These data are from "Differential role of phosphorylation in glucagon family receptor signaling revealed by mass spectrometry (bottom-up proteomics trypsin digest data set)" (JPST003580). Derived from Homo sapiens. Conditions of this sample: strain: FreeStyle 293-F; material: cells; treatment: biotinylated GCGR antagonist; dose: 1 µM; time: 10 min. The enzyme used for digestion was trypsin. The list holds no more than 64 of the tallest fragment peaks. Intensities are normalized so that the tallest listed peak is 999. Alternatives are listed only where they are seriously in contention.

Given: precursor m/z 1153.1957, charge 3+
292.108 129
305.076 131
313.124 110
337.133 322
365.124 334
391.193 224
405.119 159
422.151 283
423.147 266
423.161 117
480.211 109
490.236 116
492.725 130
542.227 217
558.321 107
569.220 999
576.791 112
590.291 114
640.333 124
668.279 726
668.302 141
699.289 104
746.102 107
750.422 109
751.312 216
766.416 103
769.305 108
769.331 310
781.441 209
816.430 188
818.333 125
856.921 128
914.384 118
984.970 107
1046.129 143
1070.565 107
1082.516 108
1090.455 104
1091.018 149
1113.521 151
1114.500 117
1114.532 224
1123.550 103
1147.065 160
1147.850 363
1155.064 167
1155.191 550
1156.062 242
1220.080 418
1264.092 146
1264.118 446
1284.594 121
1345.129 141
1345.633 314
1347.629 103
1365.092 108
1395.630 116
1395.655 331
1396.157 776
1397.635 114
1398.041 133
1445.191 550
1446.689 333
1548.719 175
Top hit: [Carbamidomethyl]-C[Carbamidomethyl]FGFVTYSNVEEADAAMAASPHAVDGNTVELK - possible
Identified fragments: b4 = 569.220, y27(2+)+i = 1396.157, b5 = 668.279, y28(2+) = 1445.191, y24(2+) = 1220.080, b2 = 365.124, y27(2+) = 1395.655, a2 = 337.133, y26(2+)+i = 1345.633, b6 = 769.331, b3 = 422.151, b6-H2O = 751.312, y22(2+) = 1113.521, y26(2+) = 1345.129, y12(2+) = 640.333, b7-H2O = 914.384